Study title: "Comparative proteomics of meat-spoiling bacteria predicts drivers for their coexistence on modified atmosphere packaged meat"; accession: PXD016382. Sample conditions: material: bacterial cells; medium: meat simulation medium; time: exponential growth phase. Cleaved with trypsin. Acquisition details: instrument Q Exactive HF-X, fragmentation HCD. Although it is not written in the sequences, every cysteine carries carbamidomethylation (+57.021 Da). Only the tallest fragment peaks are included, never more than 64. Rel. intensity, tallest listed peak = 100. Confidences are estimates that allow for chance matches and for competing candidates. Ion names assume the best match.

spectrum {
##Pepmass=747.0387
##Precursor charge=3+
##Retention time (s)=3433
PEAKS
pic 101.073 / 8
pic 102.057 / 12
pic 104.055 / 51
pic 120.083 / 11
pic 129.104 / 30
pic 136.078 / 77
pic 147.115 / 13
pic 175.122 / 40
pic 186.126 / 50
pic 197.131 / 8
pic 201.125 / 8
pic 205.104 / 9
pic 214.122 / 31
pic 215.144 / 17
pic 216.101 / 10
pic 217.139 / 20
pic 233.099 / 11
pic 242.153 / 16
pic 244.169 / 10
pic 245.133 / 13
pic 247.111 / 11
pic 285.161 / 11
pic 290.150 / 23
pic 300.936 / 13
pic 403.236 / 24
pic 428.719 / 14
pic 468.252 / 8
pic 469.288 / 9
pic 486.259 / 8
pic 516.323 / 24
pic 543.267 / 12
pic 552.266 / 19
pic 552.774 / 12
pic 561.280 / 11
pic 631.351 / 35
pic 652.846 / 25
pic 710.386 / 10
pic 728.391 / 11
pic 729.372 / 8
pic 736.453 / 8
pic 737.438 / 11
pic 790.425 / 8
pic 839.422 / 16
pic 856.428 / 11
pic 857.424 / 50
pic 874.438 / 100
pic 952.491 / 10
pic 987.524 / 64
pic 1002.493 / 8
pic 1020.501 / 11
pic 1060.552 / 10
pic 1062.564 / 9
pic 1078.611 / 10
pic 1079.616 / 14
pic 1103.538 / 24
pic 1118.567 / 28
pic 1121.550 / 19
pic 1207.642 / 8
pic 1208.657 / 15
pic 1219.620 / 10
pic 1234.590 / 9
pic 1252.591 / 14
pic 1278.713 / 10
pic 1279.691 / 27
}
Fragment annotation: [(175.122, "y1"), (290.150, "y2"), (403.236, "y3"), (516.323, "y4"), (631.351, "y5"), (874.438, "y7"), (987.524, "y8"), (1118.567, "y9"), (1219.620, "y10"), (486.259, "b4"), (728.391, "b6"), (1020.501, "b8"), (1121.550, "b9"), (561.280, "b9^2"), (1252.591, "b10"), (856.428, "y7-H2O"), (428.719, "y7-H2O^2"), (468.252, "b4-H2O"), (710.386, "b6-H2O"), (839.422, "b7-H2O"), (1002.493, "b8-H2O"), (1103.538, "b9-H2O"), (1234.590, "b10-H2O"), (102.057, "a1"), (215.144, "a2"), (205.104, "internal TM-CO"), (217.139, "internal ML-CO"), (233.099, "internal TM"), (242.153, "internal LQ"), (245.133, "internal ML"), (101.073, "imm(Q)"), (104.055, "imm(M)"), (136.078, "imm(Y)")]
Call: ELKDLEEYTMLQDDLIDR
ID confidence: 99%
Alternatives: none close
Chemical formula: C96H155N23O36S; Precursor error: +9.7 ppm; Share of listed intensity explained: 61%; Cleavages seen: 11 of 17; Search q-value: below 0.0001; Protein: Transcription-repair-coupling factor (mfd, A0AAW8R9C1); Position in protein: 1049-1066; Organism: Carnobacterium divergens; Order not fixed by the main ion series: E1-D4, L5-E6, E7-Y8, Q12-D13